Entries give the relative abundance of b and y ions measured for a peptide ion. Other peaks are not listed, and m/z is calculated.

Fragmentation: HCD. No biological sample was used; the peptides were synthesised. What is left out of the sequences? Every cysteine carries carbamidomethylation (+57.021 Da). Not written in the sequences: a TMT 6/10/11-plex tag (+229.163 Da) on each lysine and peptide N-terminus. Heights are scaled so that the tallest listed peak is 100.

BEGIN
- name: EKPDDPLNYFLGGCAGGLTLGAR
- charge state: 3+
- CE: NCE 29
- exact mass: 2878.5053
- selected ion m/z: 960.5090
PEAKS
175.119; 3% (y1+)
303.178; 3% (y3+)
358.739; 3% (b2++)
359.213; 2% (b1+)
416.262; 3% (y4+)
464.779; 26% (b4++)
488.256; 1% (y10++)
517.309; 3% (y5+)
522.292; 100% (b5++)
570.819; 4% (b6++)
601.819; 1% (y13++)
627.361; 13% (b7++)
630.393; 1% (y6+)
684.382; 44% (b8++)
687.415; 3% (y7+)
716.471; 3% (b2+)
744.436; 11% (y8+)
765.914; 42% (b9++)
815.473; 8% (y9+)
839.448; 30% (b10++)
895.990; 16% (b11++)
924.501; 7% (b12++)
928.550; 6% (b4+)
953.012; 4% (b13++)
975.504; 6% (y10+)
1032.526; 13% (y11+)
1033.027; 2% (b14++)
1043.577; 17% (b5+)
1068.545; 2% (b15++)
1089.547; 50% (y12+)
1125.567; 1% (b17++)
1202.631; 26% (y13+)
1253.714; 3% (b7+)
1349.699; 14% (y14+)
1353.204; 1% (b22++)
1367.757; 4% (b8+)
1512.763; 5% (y15+)
1530.820; 2% (b9+)
1626.806; 4% (y16+)
1677.889; 2% (b10+)
1836.943; 14% (y18+)
1951.969; 2% (y19+)
END

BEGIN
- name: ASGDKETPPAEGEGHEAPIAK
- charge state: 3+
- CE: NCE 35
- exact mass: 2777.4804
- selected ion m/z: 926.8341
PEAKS
301.207; 24% (b1+)
376.276; 44% (y1+)
429.268; 15% (y6++)
447.313; 33% (y2+)
523.798; 16% (b6++)
560.288; 34% (b4+)
574.322; 30% (b7++)
657.450; 100% (y4+)
706.893; 12% (b10++)
728.487; 49% (y5+)
771.414; 11% (b11++)
816.433; 21% (y14++)
857.529; 17% (y6+)
864.446; 11% (b13++)
892.957; 17% (b14++)
961.486; 9% (b15++)
1026.008; 19% (b16++)
1046.588; 20% (b6+)
1051.610; 9% (y8+)
1061.526; 12% (b17++)
1147.636; 27% (b7+)
1237.674; 9% (y10+)
1631.859; 8% (y14+)
END

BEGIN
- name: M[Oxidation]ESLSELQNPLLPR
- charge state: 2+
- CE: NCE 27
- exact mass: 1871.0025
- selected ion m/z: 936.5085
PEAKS
175.119; 11% (y1+)
272.172; 100% (y2+)
377.206; 27% (b1+)
385.256; 20% (y3+)
506.248; 25% (b2+)
593.280; 11% (b3+)
595.393; 47% (y5+)
706.364; 16% (b4+)
709.436; 18% (y6+)
793.396; 8% (b5+)
837.494; 17% (y7+)
922.439; 17% (b6+)
950.578; 36% (y8+)
1035.523; 9% (b7+)
1079.621; 8% (y9+)
1163.582; 8% (b8+)
1166.653; 20% (y10+)
1277.625; 15% (b9+)
1366.769; 11% (y12+)
1495.812; 10% (y13+)
1600.845; 7% (b12+)
END